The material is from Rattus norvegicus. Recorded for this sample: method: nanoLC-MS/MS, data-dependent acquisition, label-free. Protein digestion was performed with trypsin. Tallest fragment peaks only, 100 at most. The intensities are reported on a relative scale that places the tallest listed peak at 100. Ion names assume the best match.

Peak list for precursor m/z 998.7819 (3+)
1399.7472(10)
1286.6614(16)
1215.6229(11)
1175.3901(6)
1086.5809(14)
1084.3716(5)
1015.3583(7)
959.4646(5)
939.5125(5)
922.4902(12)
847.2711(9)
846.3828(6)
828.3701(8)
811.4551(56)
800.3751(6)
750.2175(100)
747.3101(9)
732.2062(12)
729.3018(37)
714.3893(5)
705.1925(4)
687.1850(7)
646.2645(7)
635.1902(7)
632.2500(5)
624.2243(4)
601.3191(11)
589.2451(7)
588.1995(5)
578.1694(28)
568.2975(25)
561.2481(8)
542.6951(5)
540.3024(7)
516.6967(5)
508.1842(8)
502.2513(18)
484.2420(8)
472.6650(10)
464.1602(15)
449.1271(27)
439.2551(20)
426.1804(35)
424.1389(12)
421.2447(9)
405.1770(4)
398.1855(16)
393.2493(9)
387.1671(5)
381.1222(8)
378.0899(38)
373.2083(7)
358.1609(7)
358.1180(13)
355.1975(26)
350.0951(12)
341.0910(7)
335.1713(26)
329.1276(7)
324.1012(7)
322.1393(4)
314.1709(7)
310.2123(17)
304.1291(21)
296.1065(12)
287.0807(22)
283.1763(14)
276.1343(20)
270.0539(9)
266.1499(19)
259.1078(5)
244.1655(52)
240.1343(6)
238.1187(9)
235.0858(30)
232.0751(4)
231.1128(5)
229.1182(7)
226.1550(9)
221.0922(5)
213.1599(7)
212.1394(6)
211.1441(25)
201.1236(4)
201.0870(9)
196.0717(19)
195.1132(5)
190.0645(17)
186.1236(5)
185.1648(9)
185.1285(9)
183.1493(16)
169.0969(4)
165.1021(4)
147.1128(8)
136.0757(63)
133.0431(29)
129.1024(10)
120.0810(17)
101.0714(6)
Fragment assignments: 147.11 is y1 +K | 244.17 is y2 +P | 373.21 is y3 +E | 502.25 is y4 +E | 601.32 is y5 +V | 811.46 is y7 +PL | 939.51 is y8 +Q | 1086.58 is y9 +F | 1215.62 is y10 +E | 1286.66 is y11 +A | 1399.75 is y12 +L | 378.09 is b2 +(+57.02)-C(+57.02)C(+57.02) | 449.13 is b3 +A | 578.17 is b4 +E | 635.19 is b5 +G | 750.22 is b6 +D | 847.27 is b7 +P | 1015.36 is b9 +PA | 1175.39 is b10 +C(+57.02) | 129.10 is y1-H2O | 226.16 is y2-H2O | 355.20 is y3-H2O | 484.24 is y4-H2O | 922.49 is y8-NH3 | 732.21 is b6-H2O | 190.06 is a1 | 350.10 is a2 | 169.10 is internal PA | 183.15 is internal PL-CO | 185.13 is internal LA | 185.16 is internal VL-CO | 195.11 is internal PP | 201.09 is internal AE | 201.12 is internal TV | 211.14 is internal PL | 213.16 is internal VL | 221.09 is internal YG | 229.12 is internal VE | 232.08 is internal C(+57.02)A | 266.15 is internal PPA | 276.13 is internal FQ | 296.11 is internal C(+57.02)Y-CO | 304.13 is internal YGT-H2O | 310.21 is internal PLV | 314.17 is internal LAE | 322.14 is internal YGT | 324.10 is internal C(+57.02)Y | 329.13 is internal PAC(+57.02) | 358.16 is internal VEE | 381.12 is internal C(+57.02)YG | 387.17 is internal EFQ-H2O | 405.18 is internal EFQ | 426.18 is internal PPAC(+57.02) | 439.26 is internal PLVE | 568.30 is internal PLVEE | 589.25 is internal PPAC(+57.02)Y | 646.26 is internal PPAC(+57.02)YG | 101.07 is Q immonium | 120.08 is F immonium | 133.04 is C(cam) immonium | 136.08 is Y immonium
Assignment: (+57.02)-C(+57.02)C(+57.02)AEGDPPAC(+57.02)YGTVLAEFQPLVEEPK, probability 0.90
PTMs: carbamidomethylation on the N-terminus, carbamidomethylation on C1, carbamidomethylation on C2 and carbamidomethylation on C10; Theoretical neutral mass: 2993.3245 Da; Precursor mass error: -0.2 ppm; Explained intensity: 72%; Bond coverage: 19 of 25; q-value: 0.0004; From protein: Albumin (Alb, P02770); Protein's organism: Rattus norvegicus; Neutral mass: 2993.324 Da; Order not fixed by the main ion series: C1-C2, P8-A9, Y11-V14, P20-L21